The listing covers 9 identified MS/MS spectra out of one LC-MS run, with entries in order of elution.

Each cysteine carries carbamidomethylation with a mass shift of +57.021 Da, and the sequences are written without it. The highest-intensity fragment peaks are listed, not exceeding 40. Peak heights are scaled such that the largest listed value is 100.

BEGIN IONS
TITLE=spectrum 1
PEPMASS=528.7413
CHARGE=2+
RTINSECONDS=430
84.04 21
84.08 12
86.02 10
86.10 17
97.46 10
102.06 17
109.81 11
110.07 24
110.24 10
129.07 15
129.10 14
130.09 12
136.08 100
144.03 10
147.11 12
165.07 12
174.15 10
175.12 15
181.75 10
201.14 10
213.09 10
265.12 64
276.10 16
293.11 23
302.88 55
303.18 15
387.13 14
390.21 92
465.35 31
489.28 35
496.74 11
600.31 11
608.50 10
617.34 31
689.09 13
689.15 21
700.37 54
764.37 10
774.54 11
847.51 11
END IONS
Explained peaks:
| m/z | ion |
|---|---|
| 84.04 | immonium E-H2O |
| 102.06 | immonium E |
| 129.07 | internal AG |
| 136.08 | immonium Y |
| 175.12 | y1 |
| 265.12 | a2 |
| 276.10 | internal M[Oxidation]Q |
| 293.11 | b2 |
| 303.18 | y3 |
| 390.21 | y4 |
| 489.28 | y5 |
| 496.74 | p-CH4SO 2+ |
| 600.31 | y6-NH3 |
| 617.34 | y6 |
| 700.37 | y7-CH4SO |
| 764.37 | y7 |
Putative peptide: YEM[Oxidation]QVSAGR
Certainty: 0.99

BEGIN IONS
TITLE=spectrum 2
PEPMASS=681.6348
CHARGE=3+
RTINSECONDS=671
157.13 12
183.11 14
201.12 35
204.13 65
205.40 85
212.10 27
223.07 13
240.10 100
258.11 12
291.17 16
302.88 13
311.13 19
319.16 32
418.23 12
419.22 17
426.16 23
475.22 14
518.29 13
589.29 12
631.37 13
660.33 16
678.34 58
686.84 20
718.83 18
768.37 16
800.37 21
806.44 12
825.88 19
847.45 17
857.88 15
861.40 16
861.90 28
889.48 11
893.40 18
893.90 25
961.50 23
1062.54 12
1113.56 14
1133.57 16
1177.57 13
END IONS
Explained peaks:
| m/z | ion |
|---|---|
| 204.13 | y2 |
| 240.10 | b2-H2O |
| 258.11 | b2 |
| 311.13 | b3-H2O |
| 319.16 | y3 |
| 418.23 | y4 |
| 426.16 | b4-H2O |
| 475.22 | internal PYVD |
| 589.29 | y10 2+ |
| 660.33 | y6-H2O |
| 678.34 | y6 |
| 686.84 | y12-CH4SO 2+ |
| 718.83 | y12 2+ |
| 768.37 | y13-CH4SO 2+ |
| 800.37 | y13 2+ |
| 806.44 | y7 |
| 825.88 | y14-CH4SO 2+ |
| 857.88 | y14 2+ |
| 861.40 | y15-CH4SO 2+ |
| 861.90 | y15-CH4SO 2+ 13C |
| 889.48 | y8-CH4SO |
| 893.40 | y15 2+ |
| 893.90 | y15 2+ 13C |
| 1113.56 | y10-CH4SO |
| 1177.57 | y10 |
Putative peptide: EQADYCVSHM[Oxidation]KPYVDGK
Certainty: 0.99
Likely co-fragmented peptide: EVATNSELVQSGK/2 at m/z 681.35, with y3 291.17, y4 419.22, y5 518.29, y6 631.37, y8 847.45, y9 961.50, y10 1062.54, y11 1133.57

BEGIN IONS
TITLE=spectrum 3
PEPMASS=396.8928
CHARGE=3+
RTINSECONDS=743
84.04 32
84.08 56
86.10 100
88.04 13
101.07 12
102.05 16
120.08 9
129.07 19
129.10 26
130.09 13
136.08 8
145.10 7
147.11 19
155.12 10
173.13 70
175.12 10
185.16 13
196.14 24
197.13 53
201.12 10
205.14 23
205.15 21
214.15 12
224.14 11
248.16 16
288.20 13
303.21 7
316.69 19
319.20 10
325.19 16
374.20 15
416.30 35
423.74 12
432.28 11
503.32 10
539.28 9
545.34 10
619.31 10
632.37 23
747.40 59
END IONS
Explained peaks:
| m/z | ion |
|---|---|
| 84.04 | immonium E-H2O |
| 84.08 | immonium K-NH3 |
| 86.10 | immonium L/I |
| 88.04 | immonium D |
| 101.07 | a1 |
| 102.05 | immonium E |
| 129.10 | y1-H2O |
| 130.09 | y1-NH3 |
| 147.11 | y1 |
| 173.13 | internal TV-CO |
| 201.12 | internal TV |
| 214.15 | a2 |
| 224.14 | b2-H2O |
| 303.21 | y2 |
| 316.69 | y5 2+ |
| 325.19 | b3-H2O |
| 374.20 | y6 2+ |
| 416.30 | y3 |
| 423.74 | y7 2+ |
| 539.28 | b5-H2O |
| 545.34 | y4 |
| 632.37 | y5 |
| 747.40 | y6 |
Putative peptide: QITVDSELRK
Certainty: 0.90

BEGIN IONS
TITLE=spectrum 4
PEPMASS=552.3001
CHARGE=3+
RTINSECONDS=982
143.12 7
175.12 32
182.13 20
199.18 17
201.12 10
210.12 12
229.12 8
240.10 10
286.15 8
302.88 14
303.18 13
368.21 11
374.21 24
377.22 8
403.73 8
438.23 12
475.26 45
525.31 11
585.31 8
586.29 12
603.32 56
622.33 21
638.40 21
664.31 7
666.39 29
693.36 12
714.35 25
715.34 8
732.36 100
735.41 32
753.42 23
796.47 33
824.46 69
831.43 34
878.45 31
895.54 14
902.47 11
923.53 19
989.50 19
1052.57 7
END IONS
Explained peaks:
| m/z | ion |
|---|---|
| 175.12 | y1 |
| 201.12 | internal IS |
| 229.12 | internal VE |
| 286.15 | y2-NH3 |
| 303.18 | y2 |
| 368.21 | b7-H2O 2+ |
| 374.21 | y3 |
| 377.22 | b7 2+ |
| 403.73 | b8-H2O 2+ |
| 475.26 | y4 |
| 585.31 | y5-H2O |
| 586.29 | y5-NH3 |
| 603.32 | y5 |
| 638.40 | a6 |
| 666.39 | b6 |
| 714.35 | y6-H2O |
| 715.34 | y6-NH3 |
| 732.36 | y6 |
| 735.41 | b7-H2O |
| 753.42 | b7 |
| 796.47 | a8 |
| 824.46 | b8 |
| 831.43 | y7 |
| 895.54 | a9 |
| 902.47 | y8 |
| 923.53 | b9 |
| 989.50 | y9 |
| 1052.57 | b10 |
Putative peptide: VREPAISAVEQTAQR
Certainty: 0.99

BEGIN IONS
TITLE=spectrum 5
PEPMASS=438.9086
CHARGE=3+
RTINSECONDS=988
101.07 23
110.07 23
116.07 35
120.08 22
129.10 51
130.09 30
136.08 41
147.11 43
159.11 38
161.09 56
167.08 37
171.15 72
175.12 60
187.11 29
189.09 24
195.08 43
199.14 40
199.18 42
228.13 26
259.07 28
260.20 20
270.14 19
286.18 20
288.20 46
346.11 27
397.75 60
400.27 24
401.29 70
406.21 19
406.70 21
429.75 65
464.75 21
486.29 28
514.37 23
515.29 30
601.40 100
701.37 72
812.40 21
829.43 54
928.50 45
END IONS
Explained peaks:
| m/z | ion |
|---|---|
| 101.07 | immonium Q |
| 129.10 | y1-H2O |
| 130.09 | y1-NH3 |
| 147.11 | y1 |
| 161.09 | a2 |
| 189.09 | b2 |
| 270.14 | b3-H2O |
| 286.18 | internal SVV |
| 400.27 | y3 |
| 406.21 | y6-H2O 2+ |
| 406.70 | y6-NH3 2+ |
| 464.75 | y7 2+ |
| 486.29 | b5 |
| 515.29 | y4 |
| 701.37 | y5 |
| 812.40 | y6-NH3 |
| 829.43 | y6 |
| 928.50 | y7 |
Putative peptide: TSVVVQWDRPK
Certainty: 0.99

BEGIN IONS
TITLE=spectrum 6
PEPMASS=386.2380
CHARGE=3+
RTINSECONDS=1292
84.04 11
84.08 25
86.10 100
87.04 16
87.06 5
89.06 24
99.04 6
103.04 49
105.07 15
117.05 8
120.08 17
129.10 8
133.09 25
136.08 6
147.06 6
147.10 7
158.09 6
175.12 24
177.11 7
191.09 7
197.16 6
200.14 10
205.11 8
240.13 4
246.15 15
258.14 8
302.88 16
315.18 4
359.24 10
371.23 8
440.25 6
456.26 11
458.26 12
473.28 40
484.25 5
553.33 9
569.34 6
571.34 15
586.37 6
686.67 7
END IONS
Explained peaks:
| m/z | ion |
|---|---|
| 84.04 | immonium E-H2O |
| 84.08 | immonium K-NH3 |
| 86.10 | immonium L/I |
| 87.06 | immonium N |
| 158.09 | y1-NH3 |
| 175.12 | y1 |
| 177.11 | b3-H2O 2+ |
| 240.13 | b2-H2O |
| 246.15 | y2 |
| 258.14 | b2 |
| 359.24 | y3 |
| 371.23 | b3 |
| 440.25 | b4-H2O |
| 456.26 | y4-NH3 |
| 458.26 | b4 |
| 473.28 | y4 |
| 553.33 | b5-H2O |
| 569.34 | y5-NH3 |
| 571.34 | b5 |
| 586.37 | y5 |
Putative peptide: KEISILNIAR
Certainty: 0.99

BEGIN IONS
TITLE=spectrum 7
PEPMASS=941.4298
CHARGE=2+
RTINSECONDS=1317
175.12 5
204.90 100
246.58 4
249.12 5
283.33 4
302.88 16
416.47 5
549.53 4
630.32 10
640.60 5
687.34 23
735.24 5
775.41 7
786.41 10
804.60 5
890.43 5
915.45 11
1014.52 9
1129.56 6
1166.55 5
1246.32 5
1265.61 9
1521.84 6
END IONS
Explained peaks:
| m/z | ion |
|---|---|
| 175.12 | y1 |
| 249.12 | a2 |
| 630.32 | y6 |
| 687.34 | y7 |
| 786.41 | y8 |
| 915.45 | y9 |
| 1014.52 | y10 |
| 1129.56 | y11 |
Putative peptide: FESIM[Oxidation]EDVEVGPGETAR
Certainty: 0.90

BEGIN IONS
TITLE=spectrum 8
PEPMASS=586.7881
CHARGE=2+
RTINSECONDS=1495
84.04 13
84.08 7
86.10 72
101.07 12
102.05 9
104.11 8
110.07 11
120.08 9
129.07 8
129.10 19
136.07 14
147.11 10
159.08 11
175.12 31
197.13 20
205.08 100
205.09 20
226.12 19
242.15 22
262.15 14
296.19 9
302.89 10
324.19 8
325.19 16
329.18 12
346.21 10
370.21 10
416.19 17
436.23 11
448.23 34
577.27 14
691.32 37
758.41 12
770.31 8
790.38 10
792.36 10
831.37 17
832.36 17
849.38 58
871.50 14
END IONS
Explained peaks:
| m/z | ion |
|---|---|
| 84.04 | a1 |
| 86.10 | immonium L/I |
| 101.07 | immonium Q |
| 102.05 | immonium E |
| 159.08 | internal GT |
| 175.12 | y1 |
| 197.13 | a2 |
| 262.15 | y2 |
| 296.19 | a3 |
| 324.19 | b3 |
| 416.19 | y7-H2O 2+ |
| 448.23 | y3 |
| 577.27 | y4 |
| 691.32 | y5 |
| 792.36 | y6 |
| 831.37 | y7-H2O |
| 832.36 | y7-NH3 |
| 849.38 | y7 |
Putative peptide: [Gln->pyro-Glu]-QLVGTNEWSR
Certainty: 0.99
Likely co-fragmented peptide: HQGLPQEVLNENLLR/3 at m/z 587.32, with b4 436.23, y6 758.41, b7 790.38, y7 871.50

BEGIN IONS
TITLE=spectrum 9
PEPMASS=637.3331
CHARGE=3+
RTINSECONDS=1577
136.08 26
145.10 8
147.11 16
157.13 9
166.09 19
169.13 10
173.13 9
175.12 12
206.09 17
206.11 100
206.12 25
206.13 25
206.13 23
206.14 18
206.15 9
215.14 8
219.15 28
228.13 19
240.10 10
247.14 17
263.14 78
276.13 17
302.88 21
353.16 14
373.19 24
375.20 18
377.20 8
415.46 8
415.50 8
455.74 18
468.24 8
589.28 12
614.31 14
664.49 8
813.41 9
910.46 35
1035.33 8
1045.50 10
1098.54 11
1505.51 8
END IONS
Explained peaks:
| m/z | ion |
|---|---|
| 136.08 | immonium Y |
| 147.11 | y1 |
| 228.13 | b2 |
| 455.74 | y7 2+ |
| 614.31 | b6 |
| 813.41 | y6 |
| 910.46 | y7 |
| 1098.54 | y9 |
Putative peptide: VQAESVVVSTPVQEFYK
Certainty: 0.90

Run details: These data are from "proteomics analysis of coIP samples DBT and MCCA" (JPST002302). Sample source (organism): Mus musculus. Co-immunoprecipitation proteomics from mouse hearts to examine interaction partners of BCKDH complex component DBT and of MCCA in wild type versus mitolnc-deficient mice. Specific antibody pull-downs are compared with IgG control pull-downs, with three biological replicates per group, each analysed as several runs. Experimental condition: genotype: wild type; treatment: anti-MCCA antibody pull-down. The protein sample was treated with trypsin for digestion. Spectra were acquired by HCD fragmentation; the instrument was Q Exactive.